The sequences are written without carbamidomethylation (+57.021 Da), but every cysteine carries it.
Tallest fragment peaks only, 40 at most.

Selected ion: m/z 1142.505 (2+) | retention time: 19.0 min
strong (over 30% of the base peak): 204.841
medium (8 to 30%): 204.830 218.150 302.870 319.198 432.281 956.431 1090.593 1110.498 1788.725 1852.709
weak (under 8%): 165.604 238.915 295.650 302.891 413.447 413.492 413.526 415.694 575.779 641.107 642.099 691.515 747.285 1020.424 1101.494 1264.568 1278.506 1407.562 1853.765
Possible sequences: {"EM(+15.99)TERLEDEEEMNAELTAK": "90%"}
Modifications: oxidation on M2
Monoisotopic mass: 2282.9883 Da
Explained intensity: 39%
Backbone bonds with an ion: 6 of 18
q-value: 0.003
Identified fragments: {"218.150": "y(2)", "319.198": "y(3)", "432.281": "y(4)", "956.431": "b(8)-CH4SO", "1020.424": "b(8)", "1110.498": "prec-CH4SO++", "1264.568": "y(11)", "1278.506": "b(10)", "1407.562": "b(11)", "1788.725": "b(15)-CH4SO", "1852.709": "b(15)"}

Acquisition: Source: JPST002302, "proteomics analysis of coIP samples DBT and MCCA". Material from Mus musculus was analysed. Recorded for this sample: genotype: wild type; treatment: IgG control pull-down. The proteins were cleaved with trypsin. Acquired on Q Exactive with HCD.